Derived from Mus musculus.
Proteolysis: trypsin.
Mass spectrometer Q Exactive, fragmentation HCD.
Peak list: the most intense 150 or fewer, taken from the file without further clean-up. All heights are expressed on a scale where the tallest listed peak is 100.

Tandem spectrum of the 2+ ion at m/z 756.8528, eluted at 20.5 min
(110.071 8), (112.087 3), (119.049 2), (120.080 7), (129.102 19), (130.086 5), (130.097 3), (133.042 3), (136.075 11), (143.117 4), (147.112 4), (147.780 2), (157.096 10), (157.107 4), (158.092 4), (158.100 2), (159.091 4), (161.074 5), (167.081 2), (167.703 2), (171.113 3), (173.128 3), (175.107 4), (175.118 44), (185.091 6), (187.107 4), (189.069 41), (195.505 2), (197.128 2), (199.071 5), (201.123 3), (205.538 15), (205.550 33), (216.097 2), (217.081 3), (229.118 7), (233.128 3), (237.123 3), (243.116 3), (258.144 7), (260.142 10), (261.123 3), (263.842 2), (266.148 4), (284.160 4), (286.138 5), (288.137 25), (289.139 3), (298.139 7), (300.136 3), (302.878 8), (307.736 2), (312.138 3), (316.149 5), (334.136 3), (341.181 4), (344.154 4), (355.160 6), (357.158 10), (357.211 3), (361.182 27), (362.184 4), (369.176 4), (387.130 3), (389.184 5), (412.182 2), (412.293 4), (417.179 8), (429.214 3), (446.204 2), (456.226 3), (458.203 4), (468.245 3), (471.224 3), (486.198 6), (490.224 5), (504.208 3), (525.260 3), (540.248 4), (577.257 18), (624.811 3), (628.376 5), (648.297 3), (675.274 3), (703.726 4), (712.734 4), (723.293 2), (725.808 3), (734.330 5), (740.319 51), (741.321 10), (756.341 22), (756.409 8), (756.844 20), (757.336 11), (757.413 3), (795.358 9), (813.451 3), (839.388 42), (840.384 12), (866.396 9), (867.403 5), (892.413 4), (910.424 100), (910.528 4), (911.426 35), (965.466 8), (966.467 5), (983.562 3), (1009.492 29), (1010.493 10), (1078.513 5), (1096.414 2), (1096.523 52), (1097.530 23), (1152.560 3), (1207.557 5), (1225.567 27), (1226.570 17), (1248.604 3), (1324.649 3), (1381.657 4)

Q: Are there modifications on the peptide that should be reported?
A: Yes. Reportable: deamidation on Q4.

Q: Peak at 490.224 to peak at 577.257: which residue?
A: Here the gap is 87.033, a match for serine (S) with its residue mass of 87.032.

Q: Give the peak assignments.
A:
112.087	imm R-NH3
129.102	int(GV-CO)
136.075	imm Y
143.117	int(VA-CO)
157.096	int(GV)
157.107	y(1)-H2O
158.092	y(1)-NH3
158.100	int(GV) iso1
161.074	a(2)
171.113	int(VA)
175.118	y(1)
187.107	int(SV)
189.069	b(2)
199.071	int(Q(+0.98)S-H2O)
201.123	int(VQ(+0.98)-CO)
217.081	int(Q(+0.98)S)
229.118	int(VQ(+0.98))
258.144	int(SVA)
260.142	a(3)
286.138	int(GVQ(+0.98))
288.137	b(3)
289.139	b(3) iso1
298.139	int(VQ(+0.98)S-H2O)
316.149	int(VQ(+0.98)S)
344.154	y(3)-NH3
357.211	int(SVAV)
361.182	y(3)
362.184	y(3) iso1
389.184	a(4)
417.179	b(4)
486.198	b(5)-H2O
490.224	y(4)
504.208	b(5)
540.248	y(10)-NH3(2+)
577.257	y(5)
723.293	y(6)-NH3
740.319	y(6)
741.321	y(6) iso1
839.388	y(7)
840.384	y(7) iso1
892.413	y(8)-H2O
910.424	y(8)
911.426	y(8) iso1
1009.492	y(9)
1010.493	y(9) iso1
1078.513	y(10)-H2O
1096.523	y(10)
1097.530	y(10) iso1
1207.557	y(11)-H2O
1225.567	y(11)
1226.570	y(11) iso1
1381.657	y(13)

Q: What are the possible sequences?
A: MGVQ(+0.98)SVAVYSEADR
Estimated confidence: 99%